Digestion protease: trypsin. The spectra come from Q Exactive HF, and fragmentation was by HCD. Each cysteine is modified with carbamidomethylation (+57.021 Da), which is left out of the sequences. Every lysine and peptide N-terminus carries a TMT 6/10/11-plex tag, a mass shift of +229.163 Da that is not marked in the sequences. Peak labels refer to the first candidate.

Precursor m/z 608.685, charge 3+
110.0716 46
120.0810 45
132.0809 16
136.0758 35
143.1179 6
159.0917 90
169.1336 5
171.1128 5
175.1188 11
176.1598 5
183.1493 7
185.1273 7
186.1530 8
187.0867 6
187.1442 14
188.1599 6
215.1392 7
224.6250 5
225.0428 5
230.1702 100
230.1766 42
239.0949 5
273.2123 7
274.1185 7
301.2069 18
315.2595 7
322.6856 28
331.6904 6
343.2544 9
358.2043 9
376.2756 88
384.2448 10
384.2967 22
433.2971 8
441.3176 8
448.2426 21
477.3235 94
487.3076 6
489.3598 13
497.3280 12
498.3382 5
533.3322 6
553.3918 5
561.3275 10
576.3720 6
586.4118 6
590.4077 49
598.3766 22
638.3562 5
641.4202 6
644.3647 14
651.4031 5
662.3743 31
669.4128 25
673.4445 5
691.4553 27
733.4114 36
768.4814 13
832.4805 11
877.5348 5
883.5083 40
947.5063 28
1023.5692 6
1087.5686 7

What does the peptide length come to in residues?
Number of residues: 12.

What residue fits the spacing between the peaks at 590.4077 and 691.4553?
Difference 101.0476, in line with threonine (T) (residue mass 101.0477).

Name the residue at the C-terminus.
K, lysine.

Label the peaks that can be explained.
* 376.2756 = y1
* 477.3235 = y2
* 590.4077 = y3
* 691.4553 = y4
* 877.5348 = y5
* 301.2069 = b1
* 448.2426 = b2
* 561.3275 = b3
* 662.3743 = b4
* 733.4114 = b5
* 832.4805 = b6
* 947.5063 = b7
* 673.4445 = y4-H2O
* 384.2448 = b2-CH4SO
* 497.3280 = b3-CH4SO
* 598.3766 = b4-CH4SO
* 644.3647 = b4-H2O
* 669.4128 = b5-CH4SO
* 768.4814 = b6-CH4SO
* 883.5083 = b7-CH4SO
* 273.2123 = a1
* 533.3322 = a3
* 143.1179 = int(AV-CO)
* 171.1128 = int(AV)
* 187.1442 = int(LT-CO)
* 215.1392 = int(LT)
* 159.0917 = W immonium
* 230.1702 = intact tag

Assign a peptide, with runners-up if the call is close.
AM[+15.9949]LTAVDWTLTK
Posterior probability: 0.99